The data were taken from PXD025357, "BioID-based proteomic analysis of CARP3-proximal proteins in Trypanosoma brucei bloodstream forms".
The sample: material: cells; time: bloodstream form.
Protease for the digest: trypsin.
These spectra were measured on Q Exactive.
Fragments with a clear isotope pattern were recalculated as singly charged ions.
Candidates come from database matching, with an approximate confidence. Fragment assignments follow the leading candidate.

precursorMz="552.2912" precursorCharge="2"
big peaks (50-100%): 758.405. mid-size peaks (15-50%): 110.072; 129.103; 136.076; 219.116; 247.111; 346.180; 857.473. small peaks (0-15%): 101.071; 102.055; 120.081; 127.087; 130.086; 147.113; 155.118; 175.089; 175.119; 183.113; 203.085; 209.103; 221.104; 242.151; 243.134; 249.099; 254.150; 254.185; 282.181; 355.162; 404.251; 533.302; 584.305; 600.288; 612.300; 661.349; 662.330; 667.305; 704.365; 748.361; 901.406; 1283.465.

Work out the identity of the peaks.
147.113 y(1) +K, 404.251 y(4) +SGL, 661.349 y(7) +GAE, 758.405 y(8) +P, 857.473 y(9) +V, 247.111 b(2) +M[Oxidation]V, 346.180 b(3) +V, 129.103 y(1)-H2O, 130.086 y(1)-NH3, 183.113 b(2)-CH4SO, 282.181 b(3)-CH4SO, 219.116 a(2), 254.150 internal-VPG, 355.162 internal-PGAE, 102.055 immonium E

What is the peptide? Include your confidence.
M[Oxidation]VVPGAESGLK
Reliability: 0.99
Other candidates: n/a